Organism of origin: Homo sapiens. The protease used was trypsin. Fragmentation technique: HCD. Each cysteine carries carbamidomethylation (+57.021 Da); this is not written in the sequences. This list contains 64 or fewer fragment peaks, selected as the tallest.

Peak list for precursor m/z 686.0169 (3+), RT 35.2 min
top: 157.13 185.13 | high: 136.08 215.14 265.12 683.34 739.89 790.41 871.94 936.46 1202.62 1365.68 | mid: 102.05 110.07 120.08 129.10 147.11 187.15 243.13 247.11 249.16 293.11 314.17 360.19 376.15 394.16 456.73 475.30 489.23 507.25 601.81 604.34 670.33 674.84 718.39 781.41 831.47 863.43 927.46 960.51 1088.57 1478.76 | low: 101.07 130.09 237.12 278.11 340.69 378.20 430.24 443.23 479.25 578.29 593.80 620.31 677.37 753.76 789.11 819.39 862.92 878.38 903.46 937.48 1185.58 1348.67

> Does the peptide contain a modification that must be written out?
Negative.

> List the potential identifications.
ALEYTIYNQELNETRAK 99%

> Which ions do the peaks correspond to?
{"147.11": "y1", "475.30": "y4", "604.34": "y5", "718.39": "y6", "831.47": "y7", "960.51": "y8", "1088.57": "y9", "1202.62": "y10", "601.81": "y10(2+)", "1365.68": "y11", "683.34": "y11(2+)", "1478.76": "y12", "739.89": "y12(2+)", "790.41": "y13(2+)", "871.94": "y14(2+)", "936.46": "y15(2+)", "185.13": "b2", "314.17": "b3", "129.10": "y1-H2O", "130.09": "y1-NH3", "1185.58": "y10-NH3", "674.84": "y11-NH3(2+)", "781.41": "y13-H2O(2+)", "863.43": "y14-NH3(2+)", "927.46": "y15-H2O(2+)", "157.13": "a2", "187.15": "int(TI-CO)", "215.14": "int(TI)", "237.12": "int(YT-CO)", "243.13": "int(LE)", "247.11": "int(YT-H2O)", "265.12": "int(YT)", "278.11": "int(YN)", "293.11": "int(EY)", "360.19": "int(YTI-H2O)", "376.15": "int(EYT-H2O)", "378.20": "int(YTI)", "394.16": "int(EYT)", "507.25": "int(LEYT)", "101.07": "imm. Q", "102.05": "imm. E", "136.08": "imm. Y"}

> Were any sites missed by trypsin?
1, namely after R15.

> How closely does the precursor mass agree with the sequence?
The expected m/z is 686.0164, making the error +0.8 ppm.